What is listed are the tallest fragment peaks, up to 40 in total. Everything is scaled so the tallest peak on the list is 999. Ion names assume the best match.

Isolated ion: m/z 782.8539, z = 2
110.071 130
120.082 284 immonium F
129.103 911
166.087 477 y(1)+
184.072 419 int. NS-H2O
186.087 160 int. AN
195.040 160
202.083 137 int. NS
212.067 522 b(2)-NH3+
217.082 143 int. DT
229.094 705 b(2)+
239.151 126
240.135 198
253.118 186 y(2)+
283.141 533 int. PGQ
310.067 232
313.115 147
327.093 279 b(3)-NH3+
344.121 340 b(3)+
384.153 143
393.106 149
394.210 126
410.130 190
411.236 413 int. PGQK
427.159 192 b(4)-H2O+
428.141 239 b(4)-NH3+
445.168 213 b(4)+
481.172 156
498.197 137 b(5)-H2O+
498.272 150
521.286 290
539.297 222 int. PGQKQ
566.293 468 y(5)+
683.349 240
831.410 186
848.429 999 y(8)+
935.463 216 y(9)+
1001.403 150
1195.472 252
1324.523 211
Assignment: NNDTANSPGQKQGSF
Chance of being right: 99%
Modified residues: none | Theoretical neutral mass: 1563.6914 Da | Explained intensity: 64% | Backbone bonds with an ion: 8 of 14 | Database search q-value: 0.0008 | Protein: Putative Vitamin B12 transporter BtuB (NITMOv2_1830, A0A0K2GBC1) | Protein positions: 610-624 | Measured neutral mass: 1563.693 Da | Residues whose order the peaks leave open: A5-N6, P8-Q10, K11-G13

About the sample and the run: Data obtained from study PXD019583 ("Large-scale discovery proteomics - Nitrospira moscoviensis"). The sample derives from Nitrospira moscoviensis. Experimental condition: strain: M-1; genome: NZ_CP011801.1; material: cells; medium: NOB mineral salts medium with nitrite; setting: membrane bioreactor, steady state; extract: membrane protein fraction (DDM solubilised). Digestion of the proteins employed chymotrypsin. Which instrument? Q Exactive.